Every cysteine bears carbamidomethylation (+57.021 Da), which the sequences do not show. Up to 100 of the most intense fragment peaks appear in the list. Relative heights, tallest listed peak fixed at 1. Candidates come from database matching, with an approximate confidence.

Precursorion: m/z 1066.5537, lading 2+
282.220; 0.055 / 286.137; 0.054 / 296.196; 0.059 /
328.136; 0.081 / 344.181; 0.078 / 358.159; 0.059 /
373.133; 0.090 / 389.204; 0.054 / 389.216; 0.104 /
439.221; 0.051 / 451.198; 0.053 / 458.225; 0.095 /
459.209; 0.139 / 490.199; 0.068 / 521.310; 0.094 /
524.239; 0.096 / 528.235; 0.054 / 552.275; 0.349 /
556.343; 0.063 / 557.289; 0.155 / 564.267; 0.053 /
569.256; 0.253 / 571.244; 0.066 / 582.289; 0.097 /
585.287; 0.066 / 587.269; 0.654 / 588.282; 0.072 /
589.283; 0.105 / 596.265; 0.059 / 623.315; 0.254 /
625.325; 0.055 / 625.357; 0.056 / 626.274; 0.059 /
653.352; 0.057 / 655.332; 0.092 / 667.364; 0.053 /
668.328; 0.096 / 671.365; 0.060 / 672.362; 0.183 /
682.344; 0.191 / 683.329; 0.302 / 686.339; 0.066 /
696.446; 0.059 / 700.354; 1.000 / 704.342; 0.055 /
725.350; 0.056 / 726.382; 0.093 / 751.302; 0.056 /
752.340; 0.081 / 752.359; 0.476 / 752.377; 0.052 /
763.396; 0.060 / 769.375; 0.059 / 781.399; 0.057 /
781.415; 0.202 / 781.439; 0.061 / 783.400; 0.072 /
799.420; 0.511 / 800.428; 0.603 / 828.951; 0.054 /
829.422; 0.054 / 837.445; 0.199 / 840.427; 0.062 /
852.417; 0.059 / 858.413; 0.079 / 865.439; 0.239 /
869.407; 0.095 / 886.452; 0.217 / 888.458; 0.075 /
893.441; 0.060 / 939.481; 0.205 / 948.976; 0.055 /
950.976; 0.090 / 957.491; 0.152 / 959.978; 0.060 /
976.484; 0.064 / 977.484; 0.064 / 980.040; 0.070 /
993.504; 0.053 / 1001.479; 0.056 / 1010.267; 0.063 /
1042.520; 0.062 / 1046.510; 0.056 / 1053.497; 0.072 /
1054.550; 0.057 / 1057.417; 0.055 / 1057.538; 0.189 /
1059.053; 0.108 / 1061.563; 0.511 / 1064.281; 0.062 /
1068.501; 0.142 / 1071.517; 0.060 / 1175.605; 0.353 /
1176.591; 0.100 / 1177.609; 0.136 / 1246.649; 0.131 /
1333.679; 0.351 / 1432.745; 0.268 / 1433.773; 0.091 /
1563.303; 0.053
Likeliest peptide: TLEDQIVSANPVLEAYGNAK (confidence 99%)
Modified residues: none | Calculated monoisotopic mass: 2131.0797 Da | Precursor mass error: +6.2 ppm | Backbone bonds with an ion: 13 of 19 | Observed mass: 2131.093 Da | Specificity: one end was not made by the enzyme
Ions assigned:
y4+: 389.22
y5+: 552.28
y6+: 623.32
y7+: 752.36
y8+: 865.44
y10+: 1061.56
y11+: 1175.61
y12+: 1246.65
y13+: 1333.68
y14+: 1432.75
y16++: 837.45
b3+: 344.18
b4+: 459.21
b5+: 587.27
b6+: 700.35
b7+: 799.42
b8+: 886.45
b9+: 957.49
y18-NH3++: 950.98
b5-H2O+: 569.26
b6-H2O+: 682.34
b6-NH3+: 683.33
b7-H2O+: 781.42
b9-H2O+: 939.48
precursor-H2O++: 1057.54
int LED: 358.16
int EDQ: 373.13

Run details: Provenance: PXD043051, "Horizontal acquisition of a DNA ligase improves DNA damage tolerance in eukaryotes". Sample species: Adineta vaga. Recorded for this sample: material: whole animal soluble protein extract. Protease: trypsin. Instrument used: timsTOF Pro.